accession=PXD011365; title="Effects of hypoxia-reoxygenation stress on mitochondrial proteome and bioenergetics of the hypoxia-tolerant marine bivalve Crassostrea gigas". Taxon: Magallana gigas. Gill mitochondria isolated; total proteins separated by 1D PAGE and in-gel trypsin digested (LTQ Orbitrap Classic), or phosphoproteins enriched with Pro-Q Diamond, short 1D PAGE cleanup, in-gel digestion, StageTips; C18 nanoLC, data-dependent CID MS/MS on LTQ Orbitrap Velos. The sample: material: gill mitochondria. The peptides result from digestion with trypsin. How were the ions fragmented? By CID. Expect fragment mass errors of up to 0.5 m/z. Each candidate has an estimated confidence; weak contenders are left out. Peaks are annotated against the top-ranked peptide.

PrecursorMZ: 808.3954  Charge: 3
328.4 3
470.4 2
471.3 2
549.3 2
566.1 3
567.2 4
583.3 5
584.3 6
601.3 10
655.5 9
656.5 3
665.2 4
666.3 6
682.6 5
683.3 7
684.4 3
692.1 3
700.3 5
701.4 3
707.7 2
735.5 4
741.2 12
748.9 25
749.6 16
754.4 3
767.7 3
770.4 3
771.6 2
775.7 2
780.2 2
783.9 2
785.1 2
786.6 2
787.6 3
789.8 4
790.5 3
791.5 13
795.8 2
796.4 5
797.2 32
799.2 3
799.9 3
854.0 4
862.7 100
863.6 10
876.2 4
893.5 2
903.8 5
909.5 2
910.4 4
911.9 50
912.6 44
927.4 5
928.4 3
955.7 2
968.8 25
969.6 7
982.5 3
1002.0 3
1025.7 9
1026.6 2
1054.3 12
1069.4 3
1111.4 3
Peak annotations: 655.5 is y5 | 692.1 is y12 2+ | 748.9 is y13 2+ | 862.7 is y15 2+ | 911.9 is y16 2+ | 968.8 is y17 2+ | 1025.7 is y18 2+ | 1054.3 is y19 2+ | 741.2 is y20 3+ | 601.3 is b6 | 700.3 is b7 | 927.4 is b9 | 583.3 is b6-H2O | 584.3 is b6-NH3 | 909.5 is b9-H2O | 656.5 is y5 isotope | 701.4 is b7 isotope | 928.4 is b9 isotope
ID: DSNGNLVNINNADIQADPFVHR, high
Modified residues: none
Mass error: +0.8 ppm
Share of listed intensity explained: 53%
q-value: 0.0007
Residues the ladder does not order: D1-S2, N8-I9, N11-D17, P18-R22